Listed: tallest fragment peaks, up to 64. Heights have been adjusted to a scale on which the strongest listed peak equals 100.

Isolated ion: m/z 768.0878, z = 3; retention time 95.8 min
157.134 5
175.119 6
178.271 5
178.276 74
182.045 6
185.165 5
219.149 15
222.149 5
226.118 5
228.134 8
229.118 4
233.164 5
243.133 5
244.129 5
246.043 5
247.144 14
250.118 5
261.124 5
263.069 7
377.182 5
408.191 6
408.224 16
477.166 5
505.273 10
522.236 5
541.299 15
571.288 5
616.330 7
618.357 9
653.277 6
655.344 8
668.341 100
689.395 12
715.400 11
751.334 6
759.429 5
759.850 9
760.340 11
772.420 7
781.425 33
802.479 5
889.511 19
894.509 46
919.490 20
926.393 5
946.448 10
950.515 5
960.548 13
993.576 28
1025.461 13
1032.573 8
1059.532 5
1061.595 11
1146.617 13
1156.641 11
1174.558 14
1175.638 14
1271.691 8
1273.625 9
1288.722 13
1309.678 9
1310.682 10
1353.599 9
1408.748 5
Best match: SKEASLVGFINYVLIPYFNK
Confidence in the match: 99%
Not ruled out: none
Mods: none; Monoisotopic mass: 2301.2409 Da; Precursor mass error: +0.3 ppm; Explained intensity: 47%; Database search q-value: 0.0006; Protein: DNA replication regulator SLD3 (SLD3, P53135)
What each peak is:
228.134  int. IN
244.129  y2-NH3+
261.124  int. PY
377.182  int. NYV
408.191  int. PYF
408.224  y3+
522.236  int. PYFN
571.288  y4+
616.330  b6+
655.344  b12++
668.341  y5+
715.400  b7+
772.420  b8+
781.425  y6+
894.509  y7+
919.490  b9+
993.576  y8+
1032.573  b10+
1146.617  b11+
1156.641  y9+
1309.678  b12+
1310.682  b12+ iso1
1408.748  b13+

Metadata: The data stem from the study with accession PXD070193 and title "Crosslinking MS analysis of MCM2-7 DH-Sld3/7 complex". The sample was taken from Saccharomyces cerevisiae. The sample: run type: fraction series; material: purified MCM2-7 double hexamer-Sld3/Sld7 protein complex; treatment: BS3 crosslinking; dose: 5 mM BS3; extract: tryptic peptides, size exclusion enriched crosslinked peptides; fraction: SEC fraction 8. Proteolysis: trypsin. Which instrument? Orbitrap Fusion Lumos.